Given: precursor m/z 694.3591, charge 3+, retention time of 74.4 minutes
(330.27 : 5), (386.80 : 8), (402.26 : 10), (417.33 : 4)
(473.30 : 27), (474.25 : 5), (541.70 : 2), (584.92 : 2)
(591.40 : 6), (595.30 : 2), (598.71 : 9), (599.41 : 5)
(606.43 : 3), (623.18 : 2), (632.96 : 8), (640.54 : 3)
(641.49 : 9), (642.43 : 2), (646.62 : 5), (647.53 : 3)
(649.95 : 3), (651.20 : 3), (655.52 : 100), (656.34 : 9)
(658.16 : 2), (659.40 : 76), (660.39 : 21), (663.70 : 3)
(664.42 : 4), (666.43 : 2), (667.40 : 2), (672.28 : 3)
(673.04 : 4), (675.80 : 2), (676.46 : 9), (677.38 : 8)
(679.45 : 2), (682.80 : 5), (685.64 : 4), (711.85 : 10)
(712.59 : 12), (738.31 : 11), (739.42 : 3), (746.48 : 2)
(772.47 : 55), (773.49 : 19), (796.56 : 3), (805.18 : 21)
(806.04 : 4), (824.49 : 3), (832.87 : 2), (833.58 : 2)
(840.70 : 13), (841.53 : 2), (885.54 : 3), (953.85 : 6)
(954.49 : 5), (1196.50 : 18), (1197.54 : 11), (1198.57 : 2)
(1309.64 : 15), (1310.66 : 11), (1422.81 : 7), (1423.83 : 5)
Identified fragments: 402.26 y3 +NLR; 473.30 y4 +A; 659.40 y5 +W; 330.27 y5++; 772.47 y6 +I; 386.80 y6++; 885.54 y7 +I; 672.28 y11++; 832.87 y13++ +C[Propionamide]F; 417.33 b4; 591.40 b5 +C[Propionamide]; 738.31 b6 +F; 1196.50 b10; 598.71 b10++; 1309.64 b11 +I; 655.52 b11++; 1422.81 b12 +I; 711.85 b12++; 805.18 b13++ +W; 840.70 b14++ +A; 474.25 y4 iso1; 660.39 y5 iso1; 739.42 b6 iso1; 773.49 y6 iso1; 1197.54 b10 iso1; 1310.66 b11 iso1; 1423.83 b12 iso1
Possible peptides:
#1 LGVFC[Propionamide]FSQENIIWANLR | 85%
PTMs: propionamide on C5; Calculated mass: 2080.0564 Da; Precursor mass error: -0.5 ppm; Intensity explained: 76%; Backbone bonds with an ion: 8 of 16; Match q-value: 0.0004; Protein: Cartilage oligomeric matrix protein (COMP, P49747); Location: 722-738; Protein's organism: Homo sapiens; Neutral mass: 2080.055 Da

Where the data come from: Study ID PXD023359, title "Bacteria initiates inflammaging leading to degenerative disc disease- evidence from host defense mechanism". Sample origin: Homo sapiens. The sample: clinical group: herniated disc. Protease for the digest: trypsin. Fragmentation by CID; spectra measured on LTQ Orbitrap Velos. Expect fragment mass errors of up to 0.5 m/z.